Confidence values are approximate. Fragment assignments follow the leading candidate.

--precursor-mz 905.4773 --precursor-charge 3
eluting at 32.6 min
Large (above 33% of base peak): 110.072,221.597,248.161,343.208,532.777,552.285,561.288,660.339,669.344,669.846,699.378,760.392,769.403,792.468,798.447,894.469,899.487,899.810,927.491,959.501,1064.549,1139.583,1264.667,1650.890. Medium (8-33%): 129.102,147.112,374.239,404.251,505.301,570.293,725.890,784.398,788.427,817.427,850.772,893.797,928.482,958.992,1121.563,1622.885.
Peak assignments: y1 +K at 147.112; y2 +T at 248.161; y4 +GV at 404.251; y5 +T at 505.301; y7 +GH at 699.378; y8 +V at 798.447; y9 +E at 927.491; y10 +H at 1064.549; y10(2+) at 532.777; y12 +SI at 1264.667; y15(2+) +PTI at 788.427; b3 +SVR at 343.208; b11 at 1139.583; b11(2+) at 570.293; b13(2+) +PT at 669.344; b14(2+) +I at 725.890; b15(2+) +S at 769.403; b16 +I at 1650.890; b17(2+) +H at 894.469; b18(2+) +E at 958.992; y1-H2O at 129.102; b11-H2O at 1121.563; b11-H2O(2+) at 561.288; b13-H2O(2+) at 660.339; b15-H2O(2+) at 760.392; b16-NH3(2+) at 817.427; a16 at 1622.885; precursor-NH3(3+) at 899.810; immonium H at 110.072; b13(2+)+i at 669.846; b18(2+)+i at 959.501
Rank 1: SVRPIHSSTSSPTISIHEVGHTGVTK, probability 0.99
Modified residues: none | Calculated mass: 2713.4147 Da | Mass error: -1.7 ppm | Share of listed intensity explained: 83% | Bond coverage: 13 of 25 | Source protein: Phosphorylase b kinase regulatory subunit alpha, liver isoform (PHKA2, P46019) | Order taken from the database: S1-R3, P4-S11, P12-T13, G20-H21, G23-V24

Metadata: Organism(s): Homo sapiens. Sample details: material: liver tissue; method: LC-MS/MS, Q Exactive HF. The protease here was trypsin. Fragmentation by HCD.